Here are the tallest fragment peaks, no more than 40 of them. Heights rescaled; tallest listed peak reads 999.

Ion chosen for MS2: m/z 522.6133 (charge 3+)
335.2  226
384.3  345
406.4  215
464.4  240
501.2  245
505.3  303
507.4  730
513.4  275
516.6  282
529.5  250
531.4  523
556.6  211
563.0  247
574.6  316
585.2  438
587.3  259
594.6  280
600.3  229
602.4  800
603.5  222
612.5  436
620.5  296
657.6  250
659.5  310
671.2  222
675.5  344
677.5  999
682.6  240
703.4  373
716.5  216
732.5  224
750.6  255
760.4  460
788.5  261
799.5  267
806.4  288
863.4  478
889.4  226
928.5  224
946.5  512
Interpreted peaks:
y3: 335.2
y4: 406.4
y5: 507.4
y6: 620.5
y7: 677.5
y8: 806.4
y9: 863.4
b3: 384.3
b4: 531.4
b5: 602.4
b6: 703.4
b7: 760.4
b8: 889.4
b9: 946.5
b9-H2O: 928.5
b5 isotope: 603.5
Putative peptide: RNLFATGEGITATSK (confident)
PTMs: none
Elemental formula: C67H112N20O23
Calculated mass: 1564.8209 Da
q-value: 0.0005
From protein: Myomesin-1 isoform X1 (MYOM1, A0ABM5GB75)
Measured neutral mass: 1564.818 Da
Stretches of unproven order: R1-L3, T13-K15

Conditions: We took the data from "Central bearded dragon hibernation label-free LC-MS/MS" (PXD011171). Sampled organism(s): Pogona vitticeps. Digestion: trypsin. Data acquired on Orbitrap Fusion Lumos. The fragment scans are low resolution (about ±0.5 m/z).